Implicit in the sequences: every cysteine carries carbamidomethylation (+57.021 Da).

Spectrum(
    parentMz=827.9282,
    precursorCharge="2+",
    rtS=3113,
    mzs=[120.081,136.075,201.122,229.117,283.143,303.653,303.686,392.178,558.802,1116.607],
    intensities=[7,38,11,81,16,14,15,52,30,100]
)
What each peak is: 120.081 (imm(F)) | 136.075 (imm(Y)) | 201.122 (a2) | 229.117 (b2) | 392.178 (b3) | 558.802 (y11^2) | 1116.607 (y11)
First choice: VEYFPGAFLNAAIDK (possible, 60%)
Neutral mass: 1653.842 Da

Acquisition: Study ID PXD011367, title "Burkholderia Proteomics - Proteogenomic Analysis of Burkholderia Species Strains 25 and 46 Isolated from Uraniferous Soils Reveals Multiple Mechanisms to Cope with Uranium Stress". Taxon: Burkholderia sp. H5.7(2011). Sample details: strain: SRS-46; genome: SAMN08567954; material: cells; treatment: uranyl nitrate; dose: 1000 µM uranium; time: 1 day; medium: 4 M medium with 0.04% yeast extract. Peptides were produced with trypsin as the protease. Instrument | Q Exactive.